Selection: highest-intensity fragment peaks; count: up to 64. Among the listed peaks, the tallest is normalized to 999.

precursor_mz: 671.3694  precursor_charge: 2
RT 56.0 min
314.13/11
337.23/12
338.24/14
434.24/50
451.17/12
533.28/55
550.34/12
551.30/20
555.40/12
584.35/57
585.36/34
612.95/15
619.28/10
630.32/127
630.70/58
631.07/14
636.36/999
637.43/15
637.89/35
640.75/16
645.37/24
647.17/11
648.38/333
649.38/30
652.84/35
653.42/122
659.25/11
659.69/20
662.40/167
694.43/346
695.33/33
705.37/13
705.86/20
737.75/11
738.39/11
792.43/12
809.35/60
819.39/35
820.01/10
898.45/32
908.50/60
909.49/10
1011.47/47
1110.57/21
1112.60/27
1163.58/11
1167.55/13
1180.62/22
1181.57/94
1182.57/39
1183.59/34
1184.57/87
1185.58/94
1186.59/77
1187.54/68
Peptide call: (+304.21)-EVDSYIVGR
Match probability: 99%
Molecular formula: C53[13C]7H97N13[15N]2O19 | Monoisotopic mass: 1340.7261 Da | Explained intensity: 38% | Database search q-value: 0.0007 | Protein match: ATP synthase gamma chain (atpG, A0A291QG19) | Residues: 113-121 | Organism: Streptomyces formicae
Peak identities: y(6) = 694.43 | b(3) = 648.38 | precursor-H2O^2+ = 662.40 | b(3)-H2O = 630.32 | y(8) = 908.50 | y(7) = 809.35 | b(2) = 533.28 | b(1) = 434.24 | b(6) = 1011.47 | y(6) 13C = 695.33 | b(5) = 898.45 | b(3) 13C = 649.38 | b(7) = 1110.57 | y(8) 13C = 909.49

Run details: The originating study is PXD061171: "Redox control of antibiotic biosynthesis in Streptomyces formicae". The origin of the sample is Streptomyces formicae. Digestion was done with trypsin. Instrument = Orbitrap Eclipse; fragmentation = CID. MS2 resolution: low (0.5 m/z tolerance).